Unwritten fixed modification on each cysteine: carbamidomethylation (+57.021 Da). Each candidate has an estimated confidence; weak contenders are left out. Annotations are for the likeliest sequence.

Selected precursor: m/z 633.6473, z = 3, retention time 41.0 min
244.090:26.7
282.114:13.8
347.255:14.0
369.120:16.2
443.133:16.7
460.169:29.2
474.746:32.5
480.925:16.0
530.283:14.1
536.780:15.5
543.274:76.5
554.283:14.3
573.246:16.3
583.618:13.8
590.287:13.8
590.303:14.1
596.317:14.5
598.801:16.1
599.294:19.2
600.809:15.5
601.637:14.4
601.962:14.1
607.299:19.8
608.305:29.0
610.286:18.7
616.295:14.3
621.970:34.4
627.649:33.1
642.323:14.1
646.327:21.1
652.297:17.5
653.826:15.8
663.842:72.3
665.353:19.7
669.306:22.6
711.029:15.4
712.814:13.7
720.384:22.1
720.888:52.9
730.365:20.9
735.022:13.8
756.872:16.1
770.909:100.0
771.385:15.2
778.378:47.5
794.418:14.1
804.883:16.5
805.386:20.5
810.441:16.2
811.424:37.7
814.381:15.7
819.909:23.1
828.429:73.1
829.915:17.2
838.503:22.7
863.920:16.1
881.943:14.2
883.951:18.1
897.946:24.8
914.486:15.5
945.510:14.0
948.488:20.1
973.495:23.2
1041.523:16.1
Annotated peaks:
778.378: y7
948.488: y9
474.746: y9++
543.274: y10++
607.299: y11++
663.842: y12++
720.384: y13++
770.909: y14++
828.429: y15++
244.090: b2
460.169: b4
573.246: b5
814.381: b7
598.801: y11-NH3++
819.909: y15-NH3++
883.951: y16-NH3++
443.133: b4-NH3
669.306: b6-NH3
863.920: b16-NH3++
627.649: precursor-H2O+++
Putative IDs: {"DQDTLIQHGIHDGLTVH": "99%"}
Mods: none | Formula: C81H127N25O28 | Monoisotopic mass: 1897.9282 Da | Matched intensity: 46% | Backbone bonds with an ion: 8 of 16 | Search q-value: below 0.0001 | Taxon: Homo sapiens | Order not fixed by the main ion series: D1-Q2, G9-I10, H11-H17

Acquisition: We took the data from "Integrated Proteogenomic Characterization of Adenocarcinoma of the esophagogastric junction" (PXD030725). The sample originates from Homo sapiens. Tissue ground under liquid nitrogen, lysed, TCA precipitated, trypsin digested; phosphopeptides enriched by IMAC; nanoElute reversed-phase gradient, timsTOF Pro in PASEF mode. Recorded for this sample: material: esophagogastric junction tissue. The digest was prepared with trypsin.